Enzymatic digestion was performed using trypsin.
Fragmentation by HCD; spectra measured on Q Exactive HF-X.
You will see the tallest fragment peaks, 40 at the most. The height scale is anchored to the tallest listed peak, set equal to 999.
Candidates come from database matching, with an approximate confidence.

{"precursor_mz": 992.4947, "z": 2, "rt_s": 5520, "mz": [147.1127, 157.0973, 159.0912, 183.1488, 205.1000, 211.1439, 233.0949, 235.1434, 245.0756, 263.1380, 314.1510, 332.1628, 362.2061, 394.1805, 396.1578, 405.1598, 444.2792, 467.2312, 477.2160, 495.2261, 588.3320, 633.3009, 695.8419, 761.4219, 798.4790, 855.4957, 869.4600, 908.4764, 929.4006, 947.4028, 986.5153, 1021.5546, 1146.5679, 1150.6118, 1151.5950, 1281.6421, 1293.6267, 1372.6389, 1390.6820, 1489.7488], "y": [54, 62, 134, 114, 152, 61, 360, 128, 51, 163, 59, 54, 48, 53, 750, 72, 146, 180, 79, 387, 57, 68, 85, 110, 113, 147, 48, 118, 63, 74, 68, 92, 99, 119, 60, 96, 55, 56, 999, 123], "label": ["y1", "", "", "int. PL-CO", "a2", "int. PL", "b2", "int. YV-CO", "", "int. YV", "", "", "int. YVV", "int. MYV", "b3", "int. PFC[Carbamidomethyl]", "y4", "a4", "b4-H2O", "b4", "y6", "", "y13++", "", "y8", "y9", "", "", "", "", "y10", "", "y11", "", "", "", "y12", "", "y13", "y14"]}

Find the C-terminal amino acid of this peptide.
That is lysine (K).

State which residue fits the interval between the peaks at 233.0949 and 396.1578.
The gap amounts to 163.0629; the matching residue is tyrosine (Y) at residue mass 163.0633.

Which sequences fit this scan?
TMYVVPFC[Carbamidomethyl]MGPLGSPLSK
Match confidence: high, 99%
Next best: none found

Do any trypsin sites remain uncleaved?
No site was missed.